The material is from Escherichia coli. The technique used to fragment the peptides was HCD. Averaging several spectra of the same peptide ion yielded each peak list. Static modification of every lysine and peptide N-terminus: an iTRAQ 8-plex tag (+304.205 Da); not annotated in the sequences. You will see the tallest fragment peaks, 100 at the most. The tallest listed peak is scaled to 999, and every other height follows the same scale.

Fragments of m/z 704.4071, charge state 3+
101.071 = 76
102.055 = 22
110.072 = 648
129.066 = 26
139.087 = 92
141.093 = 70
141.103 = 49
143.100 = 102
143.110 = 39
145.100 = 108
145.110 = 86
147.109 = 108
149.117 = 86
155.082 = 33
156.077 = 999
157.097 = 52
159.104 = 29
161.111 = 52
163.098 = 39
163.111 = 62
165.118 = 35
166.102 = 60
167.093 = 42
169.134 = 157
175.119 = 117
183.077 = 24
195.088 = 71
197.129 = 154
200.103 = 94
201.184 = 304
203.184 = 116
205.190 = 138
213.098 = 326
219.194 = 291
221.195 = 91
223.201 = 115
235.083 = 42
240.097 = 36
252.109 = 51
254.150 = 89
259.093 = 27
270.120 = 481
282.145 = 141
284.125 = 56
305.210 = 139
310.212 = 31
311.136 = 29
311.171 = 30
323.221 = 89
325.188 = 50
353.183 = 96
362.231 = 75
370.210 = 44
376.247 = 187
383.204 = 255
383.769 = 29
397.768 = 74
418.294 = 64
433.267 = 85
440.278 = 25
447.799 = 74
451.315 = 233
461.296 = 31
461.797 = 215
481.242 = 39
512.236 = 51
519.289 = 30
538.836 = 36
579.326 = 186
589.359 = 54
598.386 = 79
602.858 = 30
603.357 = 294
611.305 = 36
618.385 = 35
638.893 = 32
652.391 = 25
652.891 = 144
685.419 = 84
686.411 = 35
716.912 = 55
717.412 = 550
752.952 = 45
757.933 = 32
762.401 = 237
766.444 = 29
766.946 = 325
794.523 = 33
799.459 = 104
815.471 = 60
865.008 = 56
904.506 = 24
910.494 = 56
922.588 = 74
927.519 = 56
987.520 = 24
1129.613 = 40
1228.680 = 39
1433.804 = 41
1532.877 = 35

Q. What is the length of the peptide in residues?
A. The peptide has 15 residues.

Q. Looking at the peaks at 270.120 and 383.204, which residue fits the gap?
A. The difference is 113.084, which corresponds to leucine or isoleucine (L/I), residue mass 113.084.

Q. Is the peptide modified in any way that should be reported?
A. No, none to report.

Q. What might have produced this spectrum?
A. GKQPGEVEVPVIGGH - very strong, 99%

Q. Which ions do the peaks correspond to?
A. 156.077 (y1), 110.072 (H immonium), 717.412 (b8(2+)), 270.120 (y3), 213.098 (y2), 766.946 (b9(2+)), 603.357 (b6(2+)), 383.204 (y4), 461.797 (b3(2+)), 579.326 (y6), 169.134 (VP-CO internal), 197.129 (VP internal), 652.891 (b7(2+)), 305.210 (tag ion), 101.071 (Q immonium), 362.231 (b1), 922.588 (b3), 397.768 (b2(2+)), 195.088 (y2-H2O), 815.471 (b10(2+)), 284.125 (PGE internal), 865.008 (b11(2+)), 512.236 (PGEVE internal), 252.109 (y3-H2O), 1433.804 (b8), 611.305 (PGEVEV internal), 538.836 (b5(2+)), 1532.877 (b9), 794.523 (b2), 155.082 (PG internal), 757.933 (b9-H2O(2+)), 310.212 (PVI internal), 102.055 (E immonium)